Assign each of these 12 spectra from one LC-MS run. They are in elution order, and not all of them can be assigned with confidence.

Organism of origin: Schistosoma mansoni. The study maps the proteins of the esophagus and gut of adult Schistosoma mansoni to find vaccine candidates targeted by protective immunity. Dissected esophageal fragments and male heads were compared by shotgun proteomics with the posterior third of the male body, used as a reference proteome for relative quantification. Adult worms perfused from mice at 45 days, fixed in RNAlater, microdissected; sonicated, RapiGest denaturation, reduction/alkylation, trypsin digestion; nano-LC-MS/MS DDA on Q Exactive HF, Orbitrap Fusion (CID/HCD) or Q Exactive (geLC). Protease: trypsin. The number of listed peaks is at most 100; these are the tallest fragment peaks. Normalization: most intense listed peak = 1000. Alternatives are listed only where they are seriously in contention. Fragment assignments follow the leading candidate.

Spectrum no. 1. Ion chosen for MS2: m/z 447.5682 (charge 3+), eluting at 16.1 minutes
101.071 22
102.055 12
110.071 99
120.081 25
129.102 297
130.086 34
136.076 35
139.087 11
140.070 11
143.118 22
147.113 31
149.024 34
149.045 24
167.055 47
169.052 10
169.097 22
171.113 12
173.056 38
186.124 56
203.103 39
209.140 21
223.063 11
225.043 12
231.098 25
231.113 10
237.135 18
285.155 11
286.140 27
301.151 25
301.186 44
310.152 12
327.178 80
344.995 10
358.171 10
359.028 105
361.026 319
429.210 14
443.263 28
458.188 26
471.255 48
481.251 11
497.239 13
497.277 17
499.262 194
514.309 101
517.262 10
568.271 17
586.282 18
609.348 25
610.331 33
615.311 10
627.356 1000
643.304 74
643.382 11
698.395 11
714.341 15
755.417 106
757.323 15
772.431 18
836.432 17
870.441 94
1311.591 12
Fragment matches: y1-H2O 129.102, y1-NH3 130.086, int. GI-CO 143.118, y1 147.113, b2-NH3 169.097, int. GI 171.113, int. DG 173.056, b2 186.124, int. DGI 286.140, b3 301.151, y3 301.186, int. P(ox)GR 327.178, b4 358.171, a5 443.263, b5 471.255, int. P(ox)GRPG 481.251, y5-NH3 497.277, y5 514.309, b6-H2O 568.271, b6 586.282, y6-NH3 610.331, a7 615.311, y6 627.356, b7 643.304, y7 698.395, b8 714.341, y8 755.417, y9 870.441
Putative IDs:
* GKDGIDGAP(ox)GRPGK | 0.90
Calculated mass: 1339.6844 Da
Bond coverage: 10 of 13
From protein: Putative collagen alpha-1(V) chain (A0A5K4FDX2)
Protein positions: 745-758
Stretches of unproven order: G1-K2, G10-R11, P12-G13

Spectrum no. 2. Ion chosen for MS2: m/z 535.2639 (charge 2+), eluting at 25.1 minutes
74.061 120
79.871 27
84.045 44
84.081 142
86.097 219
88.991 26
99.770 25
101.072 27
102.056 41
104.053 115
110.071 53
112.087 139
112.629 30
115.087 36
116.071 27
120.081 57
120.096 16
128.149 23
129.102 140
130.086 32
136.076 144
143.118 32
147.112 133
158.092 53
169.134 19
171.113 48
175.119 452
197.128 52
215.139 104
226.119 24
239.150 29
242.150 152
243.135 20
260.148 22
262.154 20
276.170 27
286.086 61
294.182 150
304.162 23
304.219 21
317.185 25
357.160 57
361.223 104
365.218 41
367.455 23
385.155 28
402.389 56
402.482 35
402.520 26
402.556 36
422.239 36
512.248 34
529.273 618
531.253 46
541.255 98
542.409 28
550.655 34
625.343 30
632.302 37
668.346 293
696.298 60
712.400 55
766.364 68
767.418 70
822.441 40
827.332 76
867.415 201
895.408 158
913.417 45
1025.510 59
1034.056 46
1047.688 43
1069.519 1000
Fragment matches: imm E-H2O 84.045, imm Q 101.072, imm E 102.056, imm R-NH3 112.087, y1-NH3 158.092, y1 175.119, int. AAV 242.150, b3 286.086, y2 304.162, a4 357.160, b4 385.155, y4-NH3 512.248, y4 529.273, b5 541.255, y5-NH3 668.346, b7 766.364, y6-NH3 767.418, a8 867.415, b8 895.408, precursor 1069.519
Putative IDs:
* C(pyrocam)AAVRPQER | 0.70

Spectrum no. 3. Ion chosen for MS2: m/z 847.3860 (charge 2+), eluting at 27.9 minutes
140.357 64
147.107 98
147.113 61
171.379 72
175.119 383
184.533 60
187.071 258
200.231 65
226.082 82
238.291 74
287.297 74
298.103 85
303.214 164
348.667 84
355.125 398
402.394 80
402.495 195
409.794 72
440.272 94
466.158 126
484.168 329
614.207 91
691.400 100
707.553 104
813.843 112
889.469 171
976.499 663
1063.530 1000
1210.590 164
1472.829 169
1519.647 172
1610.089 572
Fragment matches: y1 175.119, int. GE 187.071, b3 226.082, y2 303.214, b4 355.125, y3 440.272, b5-H2O 466.158, b5 484.168, b6-NH3 614.207, y7 889.469, y8 976.499, y9 1063.530, y10 1210.590, b14 1519.647
Putative IDs:
* AN(-nh3)GEEFSSGQYTHKR | 0.70

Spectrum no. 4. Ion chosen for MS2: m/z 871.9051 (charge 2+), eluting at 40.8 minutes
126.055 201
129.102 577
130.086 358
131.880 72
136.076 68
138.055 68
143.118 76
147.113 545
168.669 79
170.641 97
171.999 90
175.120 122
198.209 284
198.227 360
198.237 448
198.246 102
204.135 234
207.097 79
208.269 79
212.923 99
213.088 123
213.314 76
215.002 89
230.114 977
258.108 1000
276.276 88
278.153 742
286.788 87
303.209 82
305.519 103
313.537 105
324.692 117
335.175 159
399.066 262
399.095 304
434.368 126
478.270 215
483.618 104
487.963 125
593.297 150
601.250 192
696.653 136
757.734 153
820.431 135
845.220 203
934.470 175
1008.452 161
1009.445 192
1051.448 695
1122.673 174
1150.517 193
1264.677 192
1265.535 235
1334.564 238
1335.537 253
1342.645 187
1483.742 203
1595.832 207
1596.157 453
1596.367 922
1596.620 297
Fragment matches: y1-H2O 129.102, y1-NH3 130.086, y1 147.113, a2 230.114, b2 258.108, y2 278.153, y4 478.270, y5 593.297, b5 601.250, y7 820.431, y8 934.470, b9 1051.448, b10 1150.517, b11 1265.535, b12-H2O 1334.564, b12-NH3 1335.537
Putative IDs:
* (cam)-AELDDAHNQVDSIMK | 0.70

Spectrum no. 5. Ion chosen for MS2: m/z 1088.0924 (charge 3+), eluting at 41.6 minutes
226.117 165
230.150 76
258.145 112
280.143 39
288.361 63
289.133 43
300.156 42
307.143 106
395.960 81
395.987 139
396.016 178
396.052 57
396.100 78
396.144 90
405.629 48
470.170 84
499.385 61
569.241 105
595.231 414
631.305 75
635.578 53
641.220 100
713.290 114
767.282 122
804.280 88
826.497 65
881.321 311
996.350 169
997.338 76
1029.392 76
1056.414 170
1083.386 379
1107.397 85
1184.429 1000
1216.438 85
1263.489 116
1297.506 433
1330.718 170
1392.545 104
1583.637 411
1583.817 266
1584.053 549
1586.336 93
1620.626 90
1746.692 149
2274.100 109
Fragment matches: int. TK 230.150, y2-H2O 289.133, y2 307.143, y4 595.231, int. PMDC(cam)H 641.220, b6 713.290, y6 767.282, int. PMDC(cam)HY 804.280, y7 881.321, y8 996.350, b9 1056.414, y9 1083.386, y10 1184.429, b10 1216.438, y11 1297.506, y14 1583.637, y15 1746.692
Putative IDs:
* C(cam)DTKPQ(-nh3)PMDC(cam)HYYGTQLTSDNGDC(cam)QC(cam)K | 0.55

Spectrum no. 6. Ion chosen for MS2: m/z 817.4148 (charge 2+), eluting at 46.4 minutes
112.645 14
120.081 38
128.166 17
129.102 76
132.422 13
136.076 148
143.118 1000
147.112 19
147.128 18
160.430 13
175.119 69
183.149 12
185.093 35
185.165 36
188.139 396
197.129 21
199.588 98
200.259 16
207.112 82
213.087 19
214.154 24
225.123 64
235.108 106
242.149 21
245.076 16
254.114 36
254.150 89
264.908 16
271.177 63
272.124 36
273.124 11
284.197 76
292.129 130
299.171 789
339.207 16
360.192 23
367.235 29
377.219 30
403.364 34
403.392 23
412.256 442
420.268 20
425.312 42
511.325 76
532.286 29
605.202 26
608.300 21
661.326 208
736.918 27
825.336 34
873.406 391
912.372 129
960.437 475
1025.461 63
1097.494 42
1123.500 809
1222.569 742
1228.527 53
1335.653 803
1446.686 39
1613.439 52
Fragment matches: imm Y 136.076, a1 143.118, y1 175.119, int. SP 185.093, int. PD 213.087, int. QI-CO 214.154, int. QI 242.149, int. DE 245.076, a2 271.177, b2 299.171, b3 412.256, b4 511.325, y5 532.286, y6 661.326, y8 873.406, y9 960.437, y10 1123.500, y11 1222.569, y12 1335.653, y13-NH3 1446.686
Putative IDs:
* (cam)-IQIVYSPDENVSGR | 0.70

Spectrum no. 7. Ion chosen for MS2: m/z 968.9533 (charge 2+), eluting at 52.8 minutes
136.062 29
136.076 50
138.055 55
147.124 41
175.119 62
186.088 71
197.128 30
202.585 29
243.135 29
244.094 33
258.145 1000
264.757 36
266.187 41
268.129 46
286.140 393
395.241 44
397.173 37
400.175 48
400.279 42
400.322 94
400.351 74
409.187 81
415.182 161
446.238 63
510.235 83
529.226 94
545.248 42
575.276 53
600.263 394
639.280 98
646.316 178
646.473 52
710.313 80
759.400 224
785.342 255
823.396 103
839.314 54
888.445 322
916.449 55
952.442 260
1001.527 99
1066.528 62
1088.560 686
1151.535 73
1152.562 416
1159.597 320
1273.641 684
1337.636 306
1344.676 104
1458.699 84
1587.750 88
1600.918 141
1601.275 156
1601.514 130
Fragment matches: y1 175.119, int. NA 186.088, int. LE 243.135, int. EN 244.094, a2 258.145, b2-H2O 268.129, b2 286.140, b3-H2O 397.173, y3 409.187, b3 415.182, y4-CH4SO 446.238, y4 510.235, b4 529.226, y5-CH4SO 575.276, b5 600.263, y5 639.280, y6-CH4SO 646.316, y6 710.313, y7-CH4SO 759.400, b7 785.342, y7 823.396, y8-CH4SO 888.445, y8 952.442, y9-CH4SO 1001.527, y10-CH4SO 1088.560, y10 1152.562, y11-CH4SO 1159.597, y12-CH4SO 1273.641, y12 1337.636, y13-CH4SO 1344.676
Putative IDs:
* (cam)-DLENANASLELAETSM(ox)R | 0.70

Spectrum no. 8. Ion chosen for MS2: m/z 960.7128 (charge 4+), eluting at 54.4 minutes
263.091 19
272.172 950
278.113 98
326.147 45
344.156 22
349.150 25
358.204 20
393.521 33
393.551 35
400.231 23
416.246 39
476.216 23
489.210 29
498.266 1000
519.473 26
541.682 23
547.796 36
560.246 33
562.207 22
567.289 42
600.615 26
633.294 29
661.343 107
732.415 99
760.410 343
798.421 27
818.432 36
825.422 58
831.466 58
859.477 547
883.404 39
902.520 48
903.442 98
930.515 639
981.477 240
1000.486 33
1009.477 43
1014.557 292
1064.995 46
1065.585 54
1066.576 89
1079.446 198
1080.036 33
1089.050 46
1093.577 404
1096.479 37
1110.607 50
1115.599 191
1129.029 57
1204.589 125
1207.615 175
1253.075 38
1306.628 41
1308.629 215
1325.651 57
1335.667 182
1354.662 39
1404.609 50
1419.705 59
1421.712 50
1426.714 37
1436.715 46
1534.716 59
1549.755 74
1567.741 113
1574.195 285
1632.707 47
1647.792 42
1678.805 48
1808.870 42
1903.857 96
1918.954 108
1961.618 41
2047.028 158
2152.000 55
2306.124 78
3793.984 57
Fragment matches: y2 272.172, int. YN 278.113, int. NQT-H2O 326.147, int. NQT 344.156, int. AYN 349.150, b3 400.231, int. DFNV 476.216, int. QTMQ 489.210, y4 498.266, y5-H3PO4 567.289, b5 661.343, a6 732.415, b6 760.410, b7 859.477, a8 902.520, b15-H2O^2+ 903.442, b8 930.515, y9-H3PO4 981.477, a9 1065.585, y9 1079.446, b9 1093.577, b10 1207.615, y22^2+ 1253.075, y12-H3PO4 1306.628, b11 1335.667, y12 1404.609, b12-NH3 1419.705, b25-H2O^2+ 1421.712, b12 1436.715, b13-H2O 1549.755, b13 1567.741, b14-NH3 1678.805, y17 1903.857, b16-H2O 1918.954, y19-H3PO4 2047.028, y21-H3PO4 2306.124
Putative IDs:
* KRDFNVVAYNQTMQQIAASNRPIDVNSNS(ph)PEPR | 0.95
Calculated mass: 3838.8210 Da
Bond coverage: 15 of 32
Stretches of unproven order: K1-D3, F4-N5, Q14-I16, A17-R21, P22-D24, V25-S29, P30-E31, P32-R33

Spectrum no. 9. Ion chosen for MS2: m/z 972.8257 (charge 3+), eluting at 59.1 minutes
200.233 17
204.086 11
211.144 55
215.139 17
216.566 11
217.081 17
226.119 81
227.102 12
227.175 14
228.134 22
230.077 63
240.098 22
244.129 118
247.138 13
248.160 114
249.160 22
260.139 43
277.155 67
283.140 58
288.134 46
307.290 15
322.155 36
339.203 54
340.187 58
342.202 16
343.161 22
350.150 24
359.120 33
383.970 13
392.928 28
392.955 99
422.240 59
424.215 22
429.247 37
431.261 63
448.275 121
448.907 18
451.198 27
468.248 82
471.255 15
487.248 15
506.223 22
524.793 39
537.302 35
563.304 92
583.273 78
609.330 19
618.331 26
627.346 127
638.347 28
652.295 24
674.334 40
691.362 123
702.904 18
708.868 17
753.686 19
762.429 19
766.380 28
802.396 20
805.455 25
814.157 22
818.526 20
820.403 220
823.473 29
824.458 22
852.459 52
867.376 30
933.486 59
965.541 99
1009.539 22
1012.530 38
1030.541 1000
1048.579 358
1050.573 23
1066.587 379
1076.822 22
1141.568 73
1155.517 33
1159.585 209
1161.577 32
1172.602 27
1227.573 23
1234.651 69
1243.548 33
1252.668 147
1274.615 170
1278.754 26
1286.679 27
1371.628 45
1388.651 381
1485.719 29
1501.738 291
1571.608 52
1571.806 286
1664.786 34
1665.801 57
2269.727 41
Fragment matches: int. PI 211.144, int. LT 215.139, b2-H2O 226.119, int. EP 227.102, int. LN 228.134, int. ND 230.077, b2 244.129, y2 248.160, int. YL-CO 249.160, int. TW-CO 260.139, int. YL 277.155, b3-H2O 283.140, int. TW 288.134, int. WY-CO 322.155, int. PQL 339.203, int. EPI 340.187, int. LND 343.161, int. WY 350.150, int. NDE 359.120, b4 429.247, y4 448.275, int. TWY 451.198, int. PIEQ 468.248, int. YLND 506.223, b10-H2O^2+ 524.793, int. PTPQL 537.302, y5 563.304, int. PIEQD 583.273, b6-H2O 609.330, b6 627.346, int. PTPQLT 638.347, y6-NH3 674.334, y6 691.362, y7-H2O 802.396, y7 820.403, a8 824.458, b8 852.459, y8 933.486, b9 965.541, y9-H2O 1012.530, y9 1030.541, b10-H2O 1048.579, b10 1066.587, y10-H2O 1141.568, y10 1159.585, b11-H2O 1234.651, b11 1252.668, y11 1274.615, y12-NH3 1371.628, y12 1388.651, y13 1501.738, y14 1664.786, y14 isotope 1665.801
Putative IDs:
* (cam)-VSGKPTPQLTWYLNDEPIEQDSITK | 0.70

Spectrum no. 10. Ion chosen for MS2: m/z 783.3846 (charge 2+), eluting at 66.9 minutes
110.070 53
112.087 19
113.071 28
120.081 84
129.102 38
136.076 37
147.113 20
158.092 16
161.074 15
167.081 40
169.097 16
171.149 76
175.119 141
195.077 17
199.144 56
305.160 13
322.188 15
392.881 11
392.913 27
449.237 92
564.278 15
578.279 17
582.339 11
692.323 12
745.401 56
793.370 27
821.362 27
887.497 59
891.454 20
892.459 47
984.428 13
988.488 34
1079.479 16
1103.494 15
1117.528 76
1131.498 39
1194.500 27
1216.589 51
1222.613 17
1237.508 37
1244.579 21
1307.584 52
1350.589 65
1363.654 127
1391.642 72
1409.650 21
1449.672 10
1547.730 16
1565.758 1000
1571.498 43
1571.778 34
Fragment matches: imm R-NH3 112.087, imm F 120.081, imm Y 136.076, y1-NH3 158.092, a2 171.149, y1 175.119, b2 199.144, y2-NH3 305.160, y2 322.188, b4 449.237, b5 578.279, y4 582.339, b6 692.323, y5 745.401, a7 793.370, b7 821.362, b8 984.428, y7 988.488, a9 1103.494, y8 1117.528, b9 1131.498, a10 1216.589, y9-NH3 1237.508, b10 1244.579, y10-NH3 1350.589, a11 1363.654, b11 1391.642, y11-NH3 1449.672, precursor 1565.758
Putative IDs:
* VVLDENEYFLFR + a sodium ion in place of a proton (+21.982 Da) (site open) | 0.90
From protein: 10 kDa heat shock protein, mitochondrial (G4VML2)
Protein positions: 81-92

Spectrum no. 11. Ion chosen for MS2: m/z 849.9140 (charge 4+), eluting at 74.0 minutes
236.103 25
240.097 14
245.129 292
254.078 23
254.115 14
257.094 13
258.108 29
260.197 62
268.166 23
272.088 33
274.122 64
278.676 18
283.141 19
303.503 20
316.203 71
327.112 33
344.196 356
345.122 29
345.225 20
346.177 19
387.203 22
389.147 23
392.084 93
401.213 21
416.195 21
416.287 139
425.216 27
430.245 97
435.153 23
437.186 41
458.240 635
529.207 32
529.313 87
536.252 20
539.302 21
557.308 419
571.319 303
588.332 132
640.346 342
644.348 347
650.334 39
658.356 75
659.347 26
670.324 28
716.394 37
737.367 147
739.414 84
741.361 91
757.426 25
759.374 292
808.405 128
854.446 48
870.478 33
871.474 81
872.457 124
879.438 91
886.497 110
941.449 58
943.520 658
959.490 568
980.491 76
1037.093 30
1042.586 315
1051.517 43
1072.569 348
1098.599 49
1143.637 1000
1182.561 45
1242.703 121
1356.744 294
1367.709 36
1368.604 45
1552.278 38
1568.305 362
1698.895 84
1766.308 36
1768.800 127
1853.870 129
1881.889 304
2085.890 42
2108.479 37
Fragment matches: int. AE(-h2o)A-H2O 236.103, int. GAE(-h2o) 240.097, int. AE(-h2o)A 254.115, int. PSC(cam)-H2O 327.112, int. PSC(cam) 345.122, y3 345.225, y6 644.348, b7 670.324, b8 741.361, y7 759.374, b9 854.446, y8 872.457, b18^2+ 941.449, y9 959.490, y27^3+ 980.491, y10 1072.569, y29-H2O^2+ 1552.278, b17 1768.800, b18 1881.889
Putative IDs:
* M(ox)GAE(-h2o)AVLALMDADRDPNLPSC(cam)VISLDGNQAVR | 0.35

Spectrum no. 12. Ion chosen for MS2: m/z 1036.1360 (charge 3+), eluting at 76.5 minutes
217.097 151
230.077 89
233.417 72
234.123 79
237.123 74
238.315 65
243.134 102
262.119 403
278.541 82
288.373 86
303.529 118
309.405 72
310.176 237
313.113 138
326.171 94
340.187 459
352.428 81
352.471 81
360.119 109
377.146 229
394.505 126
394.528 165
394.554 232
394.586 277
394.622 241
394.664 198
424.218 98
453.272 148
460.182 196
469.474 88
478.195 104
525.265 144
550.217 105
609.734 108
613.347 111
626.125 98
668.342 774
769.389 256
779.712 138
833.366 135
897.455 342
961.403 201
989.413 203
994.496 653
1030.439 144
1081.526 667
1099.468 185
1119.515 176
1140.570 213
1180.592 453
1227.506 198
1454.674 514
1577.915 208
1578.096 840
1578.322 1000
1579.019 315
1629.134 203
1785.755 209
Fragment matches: a2 234.123, b2 262.119, y2 310.176, b3-NH3 360.119, b3 377.146, b4-H2O 460.182, b4 478.195, y5 525.265, y14-H2O^2+ 833.366, y8 961.403, y10 1227.506
Putative IDs:
* FNDTYVEPIELTDDLLEHEC(cam)FGGTYK as its M+1 isotope | 0.90
Calculated mass: 3104.3961 Da
Bond coverage: 7 of 25
Stretches of unproven order: F1-N2, Y5-L16, E17-H18, E19-F21, G22-T24, Y25-K26